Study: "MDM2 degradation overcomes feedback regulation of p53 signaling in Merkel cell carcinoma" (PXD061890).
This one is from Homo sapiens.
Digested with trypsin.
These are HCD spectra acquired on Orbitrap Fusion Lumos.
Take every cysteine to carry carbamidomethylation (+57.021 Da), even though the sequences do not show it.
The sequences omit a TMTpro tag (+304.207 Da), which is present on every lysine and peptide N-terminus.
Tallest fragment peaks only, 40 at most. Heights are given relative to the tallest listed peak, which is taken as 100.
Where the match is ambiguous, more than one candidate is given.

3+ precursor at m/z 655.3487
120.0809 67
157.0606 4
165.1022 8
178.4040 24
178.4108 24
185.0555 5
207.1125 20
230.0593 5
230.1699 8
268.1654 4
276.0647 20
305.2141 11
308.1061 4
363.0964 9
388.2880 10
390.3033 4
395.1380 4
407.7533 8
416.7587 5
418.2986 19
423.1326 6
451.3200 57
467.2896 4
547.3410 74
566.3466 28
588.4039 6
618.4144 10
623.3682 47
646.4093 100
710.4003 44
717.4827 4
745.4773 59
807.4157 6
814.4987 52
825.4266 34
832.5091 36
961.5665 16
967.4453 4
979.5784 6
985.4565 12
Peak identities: 451.32 y(1)+; 566.35 y(2)+; 623.37 y(3)+; 710.40 y(4)+; 825.43 y(5)+; 985.46 y(6)+; 418.30 b(1)+; 547.34 b(2)+; 646.41 b(3)+; 745.48 b(4)+; 832.51 b(5)+; 979.58 b(6)+; 807.42 y(5)-H2O+; 967.45 y(6)-H2O+; 814.50 b(5)-H2O+; 961.57 b(6)-H2O+; 390.30 a(1)+; 618.41 a(3)+; 717.48 a(4)+; 276.06 int. CD; 308.11 int. FC; 363.10 int. CDS; 395.14 int. SFC; 423.13 int. FCD; 120.08 imm. F; 305.21 cleaved tag
Rank 1: LEVVSFCDSGDK [near certain]
Mods: only the fixed ones; Molecular formula: C73[13C]14H140N16[15N]4O28S; Theoretical neutral mass: 1963.0218 Da; Intensity explained: 85%; Bonds covered: 11 of 11; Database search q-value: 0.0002; Protein match: ATPase family AAA domain-containing protein 2B (ATAD2B, Q9ULI0); Position in protein: 1290-1301; Precursor neutral mass: 1963.024 Da